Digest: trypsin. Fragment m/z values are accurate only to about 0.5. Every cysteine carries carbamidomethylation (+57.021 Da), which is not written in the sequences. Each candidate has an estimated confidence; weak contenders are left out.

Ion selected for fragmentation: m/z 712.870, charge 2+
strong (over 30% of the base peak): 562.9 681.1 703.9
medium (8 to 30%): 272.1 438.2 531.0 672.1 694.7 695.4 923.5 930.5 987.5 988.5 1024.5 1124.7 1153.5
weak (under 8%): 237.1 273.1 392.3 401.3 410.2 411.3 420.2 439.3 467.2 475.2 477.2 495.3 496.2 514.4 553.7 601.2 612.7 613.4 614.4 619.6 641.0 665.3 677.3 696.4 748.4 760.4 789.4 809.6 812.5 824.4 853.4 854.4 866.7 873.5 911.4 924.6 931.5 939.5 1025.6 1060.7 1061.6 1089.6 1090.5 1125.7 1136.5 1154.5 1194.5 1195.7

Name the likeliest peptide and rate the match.
  GSGVHGGLM[+15.9949]VLEPR 99%

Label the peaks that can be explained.
272.1 y2, 401.3 y3, 410.2 a5, 420.2 b5-H2O, 438.2 b5, 439.3 b5 isotope, 495.3 b6, 514.4 y4, 562.9 y10++, 613.4 y5, 614.4 y5 isotope, 641.0 y12++, 665.3 b8, 703.9 prec-H2O++, 760.4 y6, 812.5 b9, 911.4 b10, 930.5 y8, 931.5 y8 isotope, 987.5 y9, 988.5 y9 isotope, 1024.5 b11, 1025.6 b11 isotope, 1124.7 y10, 1125.7 y10 isotope, 1153.5 b12, 1154.5 b12 isotope

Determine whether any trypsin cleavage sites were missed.
Zero.